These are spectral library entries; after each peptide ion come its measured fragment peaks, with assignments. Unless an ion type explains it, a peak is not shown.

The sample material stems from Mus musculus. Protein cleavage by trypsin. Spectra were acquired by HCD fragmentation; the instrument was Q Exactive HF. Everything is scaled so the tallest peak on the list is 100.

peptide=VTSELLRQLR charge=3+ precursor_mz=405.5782
102.055, 3 (imm E)
112.087, 2 (imm R-NH3)
158.092, 2 (y1-NH3)
161.092, 3 (internal TS-CO)
171.076, 2 (internal TS-H2O)
173.128, 19 (a2)
175.119, 12 (y1)
183.113, 2 (b2-H2O)
189.087, 6 (internal TS)
201.123, 11 (b2)
217.082, 8 (internal SE)
300.117, 3 (internal TSE-H2O)
318.128, 2 (internal TSE)
330.166, 3 (internal SEL)
399.769, 12 (y6++)
416.261, 3 (y3)
464.294, 4 (y7++)
499.296, 2 (y8-NH3++)
507.806, 74 (y8++)
549.323, 6 (y9-H2O++)
555.337, 6 (y4-NH3)
558.329, 100 (y9++)
668.417, 8 (y5-NH3)
781.497, 7 (y6-NH3)
910.546, 4 (y7-NH3)
Confidence in the match: 99%

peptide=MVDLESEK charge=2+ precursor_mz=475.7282
102.055, 33 (imm E)
104.053, 48 (imm M)
129.102, 59 (y1-H2O)
130.086, 38 (y1-NH3)
147.113, 64 (y1)
203.121, 100 (a2)
231.117, 10 (b2)
258.146, 10 (y2-H2O)
276.156, 9 (y2)
363.187, 27 (y3)
492.232, 7 (y4)
605.313, 18 (y5)
720.341, 67 (y6)
819.409, 24 (y7)
Confidence in the match: 99%

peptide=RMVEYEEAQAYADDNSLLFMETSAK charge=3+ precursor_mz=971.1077
101.071, 21 (imm Q)
102.056, 14 (imm E)
120.081, 8 (imm F)
129.103, 12 (y1-H2O)
130.086, 9 (y1-NH3)
136.076, 100 (imm Y)
147.113, 19 (y1)
183.077, 7 (internal EA-H2O)
200.103, 30 (internal AQ)
201.087, 7 (internal EA)
207.113, 14 (internal AY-CO)
218.150, 11 (y2)
227.177, 8 (internal LL)
235.108, 15 (internal AY)
259.093, 7 (internal EE)
305.181, 22 (y3)
311.135, 7 (internal EAQ-H2O)
329.146, 13 (internal EAQ)
387.218, 13 (b3)
404.690, 11 (b6++)
406.230, 31 (y4)
465.163, 7 (internal YADD)
469.206, 27 (b7++)
504.725, 41 (b8++)
516.260, 27 (b4)
535.272, 25 (y5)
568.757, 29 (b9++)
604.275, 47 (b10++)
666.313, 48 (y6)
679.323, 22 (b5)
808.364, 44 (b6)
813.381, 85 (y7)
926.467, 71 (y8)
927.877, 7 (b16-H2O++)
936.877, 8 (b16++)
937.407, 90 (b7)
1008.440, 46 (b8)
1039.552, 33 (y9)
1108.499, 10 (y20-NH3++)
1126.572, 20 (y10)
1136.505, 51 (b9)
1207.542, 84 (b10)
1240.620, 13 (y11)
1355.642, 14 (y12)
1370.603, 27 (b11)
1441.637, 9 (b12)
1470.686, 33 (y13)
1524.683, 8 (y14-NH3)
1541.723, 30 (y14)
1704.763, 11 (y15)
Confidence in the match: 99%

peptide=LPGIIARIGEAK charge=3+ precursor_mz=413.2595
127.087, 11 (internal PG-CO)
129.102, 56 (y1-H2O)
130.086, 31 (y1-NH3)
143.118, 24 (internal GI-CO)
147.113, 54 (y1)
155.081, 53 (internal PG)
171.113, 7 (internal GI)
183.149, 21 (a2)
200.139, 7 (y2-H2O)
201.124, 12 (y2-NH3)
211.144, 12 (b2)
218.150, 62 (y2)
228.146, 5 (internal AR)
240.172, 6 (a3)
268.165, 26 (b3)
372.721, 7 (y7++)
375.564, 95 (y11+++)
404.217, 5 (y4)
429.262, 27 (y8++)
485.807, 18 (y9++)
514.316, 100 (y10++)
517.299, 6 (y5)
562.843, 61 (y11++)
673.400, 5 (y6)
727.411, 5 (y7-NH3)
744.433, 32 (y7)
857.521, 44 (y8)
1027.632, 20 (y10)
Confidence in the match: 99%